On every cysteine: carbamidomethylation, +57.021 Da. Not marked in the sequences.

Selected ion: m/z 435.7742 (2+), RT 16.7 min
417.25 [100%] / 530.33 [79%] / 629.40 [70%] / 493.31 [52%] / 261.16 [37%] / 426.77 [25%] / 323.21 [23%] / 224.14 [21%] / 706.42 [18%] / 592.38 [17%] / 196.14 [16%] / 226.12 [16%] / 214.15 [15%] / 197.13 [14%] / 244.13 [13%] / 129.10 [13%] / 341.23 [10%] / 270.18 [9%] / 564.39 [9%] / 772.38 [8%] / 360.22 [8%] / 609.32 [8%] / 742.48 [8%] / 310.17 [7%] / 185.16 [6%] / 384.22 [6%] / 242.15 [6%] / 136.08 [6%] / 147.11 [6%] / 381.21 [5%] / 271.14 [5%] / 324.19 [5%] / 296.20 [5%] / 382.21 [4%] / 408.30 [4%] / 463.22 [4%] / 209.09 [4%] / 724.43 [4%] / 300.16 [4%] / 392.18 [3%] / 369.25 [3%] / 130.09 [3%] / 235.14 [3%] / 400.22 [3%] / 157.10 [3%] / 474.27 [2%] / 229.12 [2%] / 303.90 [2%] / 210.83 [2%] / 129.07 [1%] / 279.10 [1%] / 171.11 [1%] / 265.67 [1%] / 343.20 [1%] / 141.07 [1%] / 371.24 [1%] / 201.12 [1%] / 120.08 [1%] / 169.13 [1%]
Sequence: QLVLGVNK - medium, 70%; else QLLVGVNK - very low, 5%; else something unlisted - very low, 25%
Measured neutral mass: 869.534 Da
Identified fragments, taking the likeliest candidate: 129.10 (y1-H2O), 130.09 (y1-NH3), 147.11 (y1), 157.10 (internal-GV), 171.11 (internal-LG), 214.15 (a2), 224.14 (b2-H2O), 242.15 (b2), 244.13 (y2-NH3), 261.16 (y2), 265.67 (y5^2), 270.18 (internal-VLG), 271.14 (internal-GVN), 323.21 (b3-H2O), 343.20 (y3-NH3), 360.22 (y3), 369.25 (internal-VLGV), 384.22 (internal-LGVN), 400.22 (y4-NH3), 417.25 (y4), 426.77 (precursor-H2O^2), 493.31 (b5-H2O), 530.33 (y5), 592.38 (b6-H2O), 629.40 (y6), 706.42 (b7-H2O), 724.43 (b7), 742.48 (y7)

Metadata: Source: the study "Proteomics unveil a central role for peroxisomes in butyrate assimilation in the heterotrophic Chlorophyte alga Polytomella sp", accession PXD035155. Sample origin: Polytomella sp. SAG 198.80. Sample conditions: strain: SAG 198.80; material: cells; medium: HBP medium with butyrate (1 gC/L); time: exponential growth phase. Digestion: trypsin. Tandem mass spectra were obtained on Q Exactive HF.